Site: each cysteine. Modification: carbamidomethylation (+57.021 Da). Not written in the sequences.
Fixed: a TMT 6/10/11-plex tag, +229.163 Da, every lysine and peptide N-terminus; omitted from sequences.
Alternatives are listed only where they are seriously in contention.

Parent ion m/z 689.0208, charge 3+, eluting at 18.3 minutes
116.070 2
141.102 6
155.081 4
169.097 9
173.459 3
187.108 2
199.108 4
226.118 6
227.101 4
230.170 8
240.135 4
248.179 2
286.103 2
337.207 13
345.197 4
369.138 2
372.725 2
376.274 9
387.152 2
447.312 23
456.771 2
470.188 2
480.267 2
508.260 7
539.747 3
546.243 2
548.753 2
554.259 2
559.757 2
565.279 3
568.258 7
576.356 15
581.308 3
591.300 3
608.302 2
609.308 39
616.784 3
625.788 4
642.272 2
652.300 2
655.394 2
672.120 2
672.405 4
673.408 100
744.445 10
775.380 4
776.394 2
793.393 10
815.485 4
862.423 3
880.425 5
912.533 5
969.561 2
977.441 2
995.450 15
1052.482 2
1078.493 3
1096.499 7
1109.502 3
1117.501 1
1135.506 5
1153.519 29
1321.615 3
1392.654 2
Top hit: DYTPSSDTGPAAPEAK - 0.99
Formula: C84[13C]8H143N19[15N]2O32; Calculated mass: 2064.0417 Da; Matched intensity: 85%; Bond coverage: 14 of 15; Measured neutral mass: 2064.041 Da
Ion assignments:
- internal PA-CO, 141.102
- internal GP, 155.081
- internal PA, 169.097
- internal TP, 199.108
- internal GPA, 226.118
- internal PE, 227.101
- tag ion, 230.170
- internal PAA, 240.135
- y4++, 337.207
- b1, 345.197
- y5++, 372.725
- y1, 376.274
- internal PSSD, 387.152
- y2, 447.312
- y7++, 456.771
- a2, 480.267
- b2, 508.260
- y3, 576.356
- a3, 581.308
- b3-H2O, 591.300
- b3, 609.308
- y4-H2O, 655.394
- y4, 673.408
- y5, 744.445
- b5-H2O, 775.380
- b5, 793.393
- y6, 815.485
- b6, 880.425
- y7, 912.533
- y8, 969.561
- b7-H2O, 977.441
- b7, 995.450
- b8-H2O, 1078.493
- b8, 1096.499
- b9-H2O, 1135.506
- b9, 1153.519
- b11, 1321.615
- b12, 1392.654

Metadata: Sample: Arabidopsis thaliana. The proteins underwent trypsin digestion. Acquisition: HCD on Q Exactive.